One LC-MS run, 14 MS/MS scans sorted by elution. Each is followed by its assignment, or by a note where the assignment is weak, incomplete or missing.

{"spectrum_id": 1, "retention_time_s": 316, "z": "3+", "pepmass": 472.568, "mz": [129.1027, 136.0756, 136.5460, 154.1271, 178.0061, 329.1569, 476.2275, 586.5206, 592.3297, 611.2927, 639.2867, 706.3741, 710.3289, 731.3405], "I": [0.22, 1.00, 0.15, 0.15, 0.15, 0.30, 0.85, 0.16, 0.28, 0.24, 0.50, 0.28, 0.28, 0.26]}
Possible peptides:
- RGDFYANTSKEK (90%)
Cleavages seen: 5 of 11 | Organism: Eubacterium maltosivorans | Residues the ladder does not order: R1-D3, T8-K12
Assignments:
129.10  y1-H2O
136.08  immonium Y
329.16  b3
476.23  b4
592.33  y5
611.29  a5
639.29  b5
706.37  y6
710.33  b6

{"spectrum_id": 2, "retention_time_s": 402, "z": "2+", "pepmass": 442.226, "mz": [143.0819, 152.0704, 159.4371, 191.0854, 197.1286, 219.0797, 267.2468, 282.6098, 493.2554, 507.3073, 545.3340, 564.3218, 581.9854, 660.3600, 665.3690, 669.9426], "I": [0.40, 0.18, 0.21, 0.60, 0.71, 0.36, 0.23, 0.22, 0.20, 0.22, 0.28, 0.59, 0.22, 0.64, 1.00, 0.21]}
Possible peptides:
- SMTGFGRK (90%)
Cleavages seen: 3 of 7 | Organism: Eubacterium maltosivorans | Residues the ladder does not order: S1-M2, F5-K8
Assignments:
191.09  a2
219.08  b2
507.31  y4
564.32  y5
665.37  y6

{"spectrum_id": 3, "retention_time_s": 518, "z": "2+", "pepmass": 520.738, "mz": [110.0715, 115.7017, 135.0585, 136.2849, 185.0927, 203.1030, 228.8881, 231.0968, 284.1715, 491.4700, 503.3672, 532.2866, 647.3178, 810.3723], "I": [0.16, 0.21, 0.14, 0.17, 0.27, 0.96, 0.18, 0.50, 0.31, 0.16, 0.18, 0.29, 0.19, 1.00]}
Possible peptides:
- TEYDTFHK (99%)
Cleavages seen: 4 of 7 | Organism: Eubacterium maltosivorans | Residues the ladder does not order: T1-E2, T5-F6, H7-K8
Assignments:
110.07  immonium H
203.10  a2
231.10  b2
284.17  y2
532.29  y4
647.32  y5
810.37  y6

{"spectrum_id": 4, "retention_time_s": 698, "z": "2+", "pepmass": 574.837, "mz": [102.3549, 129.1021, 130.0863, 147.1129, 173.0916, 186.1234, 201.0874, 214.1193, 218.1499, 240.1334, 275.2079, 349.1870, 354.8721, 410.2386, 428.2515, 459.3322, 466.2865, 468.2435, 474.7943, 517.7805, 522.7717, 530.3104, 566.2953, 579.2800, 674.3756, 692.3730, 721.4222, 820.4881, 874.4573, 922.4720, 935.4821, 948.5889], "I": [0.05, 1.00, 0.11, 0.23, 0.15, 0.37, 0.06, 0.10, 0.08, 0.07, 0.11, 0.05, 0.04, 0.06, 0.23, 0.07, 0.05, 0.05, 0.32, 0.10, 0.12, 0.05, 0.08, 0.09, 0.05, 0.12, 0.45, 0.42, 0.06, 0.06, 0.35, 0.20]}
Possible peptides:
- AEKVFDAIKK (99%)
Cleavages seen: 6 of 9 | Organism: Eubacterium maltosivorans | Residues the ladder does not order: A1-E2, F5-D6, A7-I8
Assignments:
129.10  y1-H2O
130.09  y1-NH3
147.11  y1
173.09  a2
201.09  b2
275.21  y2
410.24  b4-H2O
428.25  b4
459.33  y4
466.29  y8-NH3²⁺
474.79  y8²⁺
530.31  y9-H2O²⁺
721.42  y6
820.49  y7
874.46  b8
948.59  y8

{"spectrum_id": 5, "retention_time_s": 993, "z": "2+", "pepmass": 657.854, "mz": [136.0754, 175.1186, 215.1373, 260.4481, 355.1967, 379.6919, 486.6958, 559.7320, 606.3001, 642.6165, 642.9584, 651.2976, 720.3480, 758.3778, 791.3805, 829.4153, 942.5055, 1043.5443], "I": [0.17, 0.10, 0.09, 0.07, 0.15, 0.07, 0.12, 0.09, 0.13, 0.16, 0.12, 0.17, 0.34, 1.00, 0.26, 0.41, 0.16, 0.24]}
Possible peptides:
- TGITLAPEAGTQR (90%)
Cleavages seen: 5 of 12 | Organism: Eubacterium maltosivorans | Residues the ladder does not order: T1-I3, P7-Q12
Assignments:
175.12  y1
215.14  internal-IT
355.20  b4-H2O
379.69  y7²⁺
758.38  y7
829.42  y8
942.51  y9
1043.54  y10

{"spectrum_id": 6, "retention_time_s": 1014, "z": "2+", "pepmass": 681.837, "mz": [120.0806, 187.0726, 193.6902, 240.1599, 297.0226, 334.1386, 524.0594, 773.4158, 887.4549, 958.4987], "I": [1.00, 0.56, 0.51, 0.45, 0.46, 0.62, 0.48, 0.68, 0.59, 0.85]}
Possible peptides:
- GEFAANGVENNLK (90%)
Cleavages seen: 5 of 12 | Organism: Eubacterium maltosivorans | Residues the ladder does not order: G1-E2, G7-K13
Assignments:
120.08  immonium F
187.07  b2
334.14  b3
773.42  y7
887.45  y8
958.50  y9

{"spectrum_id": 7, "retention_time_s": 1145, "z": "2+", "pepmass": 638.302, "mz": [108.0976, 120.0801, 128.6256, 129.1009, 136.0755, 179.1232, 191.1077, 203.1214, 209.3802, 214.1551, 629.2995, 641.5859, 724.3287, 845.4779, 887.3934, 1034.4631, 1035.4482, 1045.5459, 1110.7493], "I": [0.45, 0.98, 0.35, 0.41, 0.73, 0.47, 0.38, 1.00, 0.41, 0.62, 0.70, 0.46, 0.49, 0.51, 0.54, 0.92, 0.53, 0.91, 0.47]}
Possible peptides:
- QLFYENGYNK (90%)
Cleavages seen: 3 of 9 | Organism: Eubacterium maltosivorans | Residues the ladder does not order: Q1-L2, E5-K10
Assignments:
120.08  immonium F
129.10  y1-H2O
136.08  immonium Y
214.16  a2
629.30  precursor-H2O²⁺
724.33  y6
887.39  y7
1034.46  y8

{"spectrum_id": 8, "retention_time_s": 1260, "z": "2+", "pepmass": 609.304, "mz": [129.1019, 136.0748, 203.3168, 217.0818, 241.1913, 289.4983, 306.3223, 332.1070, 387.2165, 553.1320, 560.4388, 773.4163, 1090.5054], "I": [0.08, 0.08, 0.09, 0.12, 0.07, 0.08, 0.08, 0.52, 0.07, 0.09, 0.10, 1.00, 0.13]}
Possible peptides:
- TDDIPSVDLSR (90%)
Cleavages seen: 3 of 10 | Organism: Eubacterium maltosivorans | Residues the ladder does not order: T1-D2, P5-R11
Assignments:
217.08  b2
332.11  b3
387.22  y7²⁺
773.42  y7

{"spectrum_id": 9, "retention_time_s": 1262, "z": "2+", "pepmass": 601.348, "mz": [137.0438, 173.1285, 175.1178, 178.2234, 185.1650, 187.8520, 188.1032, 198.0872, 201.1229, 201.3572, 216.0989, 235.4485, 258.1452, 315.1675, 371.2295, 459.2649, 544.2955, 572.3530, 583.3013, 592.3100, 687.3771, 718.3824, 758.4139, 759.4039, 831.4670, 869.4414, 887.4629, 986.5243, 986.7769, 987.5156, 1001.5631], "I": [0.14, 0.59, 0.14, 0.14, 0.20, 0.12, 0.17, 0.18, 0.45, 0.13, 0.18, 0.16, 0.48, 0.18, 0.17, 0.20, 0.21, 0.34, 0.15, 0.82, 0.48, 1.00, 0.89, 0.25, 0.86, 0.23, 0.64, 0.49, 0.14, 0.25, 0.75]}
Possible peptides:
- TVGIIGTGAIGSR (90%)
Cleavages seen: 5 of 12 | Organism: Eubacterium maltosivorans | Residues the ladder does not order: T1-V2, G6-S12
Assignments:
173.13  a2
175.12  y1
198.09  internal-GTG-H2O
201.12  b2
216.10  internal-GTG
258.15  b3
371.23  b4
718.38  y8
831.47  y9
1001.56  y11

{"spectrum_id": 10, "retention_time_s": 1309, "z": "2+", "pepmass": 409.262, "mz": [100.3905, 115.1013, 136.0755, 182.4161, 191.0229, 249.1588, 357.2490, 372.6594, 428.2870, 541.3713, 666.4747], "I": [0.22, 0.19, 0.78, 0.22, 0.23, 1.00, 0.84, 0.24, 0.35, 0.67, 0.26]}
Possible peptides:
- YIIAPLK (98%)
Cleavages seen: 3 of 6 | Organism: Eubacterium maltosivorans | Residues the ladder does not order: Y1-I2, P5-K7
Assignments:
136.08  immonium Y
249.16  a2
357.25  y3
428.29  y4
541.37  y5

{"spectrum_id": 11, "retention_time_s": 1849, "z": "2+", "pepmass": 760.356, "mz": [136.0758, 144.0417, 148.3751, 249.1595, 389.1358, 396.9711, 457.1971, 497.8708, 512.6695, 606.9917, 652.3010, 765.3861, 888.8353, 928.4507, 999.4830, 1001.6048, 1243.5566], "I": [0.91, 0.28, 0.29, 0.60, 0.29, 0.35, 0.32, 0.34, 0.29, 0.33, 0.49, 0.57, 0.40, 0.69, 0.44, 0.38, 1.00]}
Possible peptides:
- YLDEAYLSQFDR (90%)
Cleavages seen: 5 of 11 | Organism: Eubacterium maltosivorans | Residues the ladder does not order: Y1-L2, D3-E4, S8-R12
Assignments:
136.08  immonium Y
249.16  a2
652.30  y5
765.39  y6
928.45  y7
999.48  y8
1243.56  y10

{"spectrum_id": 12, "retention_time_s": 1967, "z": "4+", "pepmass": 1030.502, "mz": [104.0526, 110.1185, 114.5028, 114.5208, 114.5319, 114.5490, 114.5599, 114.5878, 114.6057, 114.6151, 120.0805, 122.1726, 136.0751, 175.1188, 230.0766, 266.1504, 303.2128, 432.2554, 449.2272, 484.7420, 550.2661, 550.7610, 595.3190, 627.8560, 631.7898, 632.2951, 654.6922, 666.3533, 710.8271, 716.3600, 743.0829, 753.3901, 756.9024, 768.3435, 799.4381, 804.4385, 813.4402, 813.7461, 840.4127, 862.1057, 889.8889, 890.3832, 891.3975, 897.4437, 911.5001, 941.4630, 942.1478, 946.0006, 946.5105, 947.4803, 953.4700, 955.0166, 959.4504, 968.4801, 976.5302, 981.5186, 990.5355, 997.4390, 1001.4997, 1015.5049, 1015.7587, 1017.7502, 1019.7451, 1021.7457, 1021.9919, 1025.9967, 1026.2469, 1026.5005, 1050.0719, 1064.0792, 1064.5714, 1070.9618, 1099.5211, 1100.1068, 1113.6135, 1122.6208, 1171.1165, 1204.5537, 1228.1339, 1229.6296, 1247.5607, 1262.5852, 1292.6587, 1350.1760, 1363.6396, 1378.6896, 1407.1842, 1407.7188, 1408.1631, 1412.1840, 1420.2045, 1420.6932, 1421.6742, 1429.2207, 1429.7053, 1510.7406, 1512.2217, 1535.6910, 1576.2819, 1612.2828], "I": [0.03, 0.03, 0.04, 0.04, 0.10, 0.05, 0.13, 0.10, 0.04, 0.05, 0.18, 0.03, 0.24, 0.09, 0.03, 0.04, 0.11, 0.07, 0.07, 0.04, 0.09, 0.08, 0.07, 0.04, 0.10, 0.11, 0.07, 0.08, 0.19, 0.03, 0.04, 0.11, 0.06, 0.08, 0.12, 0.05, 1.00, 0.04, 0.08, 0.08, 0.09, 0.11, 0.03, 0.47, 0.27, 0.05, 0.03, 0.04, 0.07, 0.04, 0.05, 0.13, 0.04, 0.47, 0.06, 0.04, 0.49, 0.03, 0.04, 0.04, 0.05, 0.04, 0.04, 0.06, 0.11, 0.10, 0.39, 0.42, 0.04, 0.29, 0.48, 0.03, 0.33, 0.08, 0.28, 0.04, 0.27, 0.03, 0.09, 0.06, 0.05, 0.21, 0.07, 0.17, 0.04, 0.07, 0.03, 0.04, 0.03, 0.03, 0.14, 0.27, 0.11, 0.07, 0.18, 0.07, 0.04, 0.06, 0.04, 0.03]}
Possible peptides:
- EILRPVNRFEGNSIPVSAFVDNEDGTYMAGSSAYEKR (99%)
Cleavages seen: 24 of 36 | Organism: Eubacterium maltosivorans | Residues the ladder does not order: E1-E10, G11-S13, P15-V16
Assignments:
104.05  immonium M
120.08  immonium F
136.08  immonium Y
175.12  y1
230.08  internal-DN
303.21  y2
432.26  y3
449.23  y8²⁺
484.74  y9²⁺
550.27  y10²⁺
595.32  y4
627.86  b10²⁺
631.79  y11²⁺
632.30  y11²⁺ 13C
666.35  y5
710.83  y13²⁺
753.39  y6
756.90  b13²⁺
768.34  y14²⁺
804.44  b14-H2O²⁺
813.44  b14²⁺
840.41  y7
862.11  b23³⁺
889.89  y16²⁺
890.38  y16²⁺ 13C
897.44  y8
911.50  b16²⁺
946.00  b17-H2O²⁺
946.51  b17-NH3²⁺
955.02  b17²⁺
968.48  y9
981.52  b18-H2O²⁺
990.54  b18²⁺
1026.00  precursor-H2O⁴⁺
1026.25  precursor-NH3⁴⁺
1026.50  precursor-NH3⁴⁺ 13C
1064.08  b19²⁺
1064.57  b19²⁺ 13C
1099.52  y10
1113.61  b20²⁺
1171.12  b21²⁺
1228.13  b22²⁺
1247.56  y23²⁺
1262.59  y11
1292.66  b23²⁺
1350.18  b24²⁺
1363.64  y12
1378.69  b25²⁺
1420.20  b26-H2O²⁺
1420.69  b26-NH3²⁺
1429.22  b26²⁺
1510.74  b27²⁺
1535.69  y14
1576.28  b28²⁺

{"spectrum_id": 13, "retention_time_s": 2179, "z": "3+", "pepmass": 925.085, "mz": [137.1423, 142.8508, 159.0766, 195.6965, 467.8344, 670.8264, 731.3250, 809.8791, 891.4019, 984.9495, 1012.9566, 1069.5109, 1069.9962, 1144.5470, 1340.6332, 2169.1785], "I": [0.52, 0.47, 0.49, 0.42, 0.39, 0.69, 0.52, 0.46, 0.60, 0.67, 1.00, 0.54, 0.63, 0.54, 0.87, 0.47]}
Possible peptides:
- TGAGSDFLGWYDYPVAYDKEEYAR (90%)
Cleavages seen: 7 of 23 | Organism: Eubacterium maltosivorans | Residues the ladder does not order: T1-G2, A3-F7, G9-W10, D12-Y13, P14-V15, A16-R24
Assignments:
159.08  b2
670.83  y11²⁺
731.33  b8-H2O
809.88  y13²⁺
891.40  y14²⁺
1012.96  y16²⁺
1069.51  y17²⁺
1144.55  y9
1340.63  y11

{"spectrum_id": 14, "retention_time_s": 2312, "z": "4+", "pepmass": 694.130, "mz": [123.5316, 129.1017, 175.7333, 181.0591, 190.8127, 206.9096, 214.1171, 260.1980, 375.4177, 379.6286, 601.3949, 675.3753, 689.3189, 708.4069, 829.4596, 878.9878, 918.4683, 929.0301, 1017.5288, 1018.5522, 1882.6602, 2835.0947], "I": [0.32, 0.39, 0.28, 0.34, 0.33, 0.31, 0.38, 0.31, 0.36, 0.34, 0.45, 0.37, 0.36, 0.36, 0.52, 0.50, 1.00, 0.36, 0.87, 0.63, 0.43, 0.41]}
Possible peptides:
- ALVDHPDAVVVNEIDKEQSIVLELK (60%)
Assignments:
129.10  y1-H2O
260.20  y2
601.39  y5
829.46  y14²⁺
878.99  y15²⁺
918.47  b9
1017.53  b10

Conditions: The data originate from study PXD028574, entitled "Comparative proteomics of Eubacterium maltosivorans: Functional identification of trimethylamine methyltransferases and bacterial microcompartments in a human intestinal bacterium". Species of origin: Eubacterium maltosivorans. Eubacterium maltosivorans, a human gut bacterium, was grown on different quaternary amines (carnitine, choline, betaine) and a further condition to identify proteins such as trimethylamine methyltransferases and bacterial microcompartment proteins involved in their degradation. Each condition was done in two biological replicates and analysed by shotgun proteomics. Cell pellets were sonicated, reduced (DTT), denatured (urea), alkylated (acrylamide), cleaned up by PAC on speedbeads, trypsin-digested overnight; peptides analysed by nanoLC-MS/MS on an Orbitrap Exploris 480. Conditions of this sample: material: cells; medium: basal medium with 2.5 g/L peptone and 2.5 g/L yeast extract; treatment: betaine; dose: 20 mM; time: late exponential phase. Enzyme: trypsin. Fragment spectra were generated by HCD and measured on Orbitrap Exploris 480.